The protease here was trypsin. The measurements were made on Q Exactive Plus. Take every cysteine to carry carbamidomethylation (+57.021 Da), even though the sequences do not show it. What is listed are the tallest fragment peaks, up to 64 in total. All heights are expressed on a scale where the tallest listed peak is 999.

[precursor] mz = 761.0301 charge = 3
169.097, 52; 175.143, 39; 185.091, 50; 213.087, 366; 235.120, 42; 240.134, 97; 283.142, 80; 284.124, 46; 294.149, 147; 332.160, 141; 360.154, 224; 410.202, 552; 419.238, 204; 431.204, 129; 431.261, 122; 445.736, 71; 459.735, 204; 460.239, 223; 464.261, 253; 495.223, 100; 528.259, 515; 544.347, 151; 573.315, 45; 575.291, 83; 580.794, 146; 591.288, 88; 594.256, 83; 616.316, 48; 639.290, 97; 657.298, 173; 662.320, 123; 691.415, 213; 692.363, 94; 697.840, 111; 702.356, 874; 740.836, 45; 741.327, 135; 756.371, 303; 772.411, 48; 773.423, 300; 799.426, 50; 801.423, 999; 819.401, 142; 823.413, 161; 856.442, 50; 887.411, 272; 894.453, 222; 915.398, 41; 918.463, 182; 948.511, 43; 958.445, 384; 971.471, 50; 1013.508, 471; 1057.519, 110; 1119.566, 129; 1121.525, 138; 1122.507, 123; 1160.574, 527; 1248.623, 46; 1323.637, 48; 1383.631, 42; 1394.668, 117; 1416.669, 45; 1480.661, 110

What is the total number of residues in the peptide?
It has 19 residues.

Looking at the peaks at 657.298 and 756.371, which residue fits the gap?
The spacing comes out at 99.073. That corresponds to valine (V), residue mass 99.068.

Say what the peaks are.
801.423 -> b7+; 702.356 -> b6+; 1160.574 -> b10+; 528.259 -> y4+; 1013.508 -> b9+; 958.445 -> y8+; 213.087 -> int. PD; 756.371 -> y6+; 887.411 -> y7+; 464.261 -> y4-CH4SO+; 360.154 -> int. PDF; 894.453 -> y8-CH4SO+; 419.238 -> b3+; 657.298 -> y5+; 823.413 -> y7-CH4SO+; 294.149 -> y2+; 580.794 -> b10++; 1121.525 -> y9+; 431.204 -> y3+; 662.320 -> b11++; 1394.668 -> b12+; 697.840 -> b12++; 1480.661 -> y12+; 1057.519 -> y9-CH4SO+; 639.290 -> y5-H2O+; 594.256 -> int. PDFYA; 185.091 -> int. PD-CO; 1323.637 -> b11+; 284.124 -> int. PGE; 573.315 -> b5+; 1416.669 -> y12-CH4SO+; 740.836 -> y12++; 235.120 -> int. PH; 1383.631 -> y11+

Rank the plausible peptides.
RYVPGEVPDFYAMVEPHM(ox)K - 0.99

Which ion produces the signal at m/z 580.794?
m/z 580.794 is labelled b10++, which refers to the first 10 residues (RYVPGEVPDF), charge 2+.

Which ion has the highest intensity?
The m/z 801.423 peak is b7+, meaning the first 7 residues (RYVPGEV), charge 1+.

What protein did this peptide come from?
Neuropeptide (NEZAVI_LOCUS15864, A0A9P0HV58), residues 19 to 37 (other genes whose proteins hold it: 1).

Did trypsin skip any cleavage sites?
Yes; the enzyme missed 1, after R1.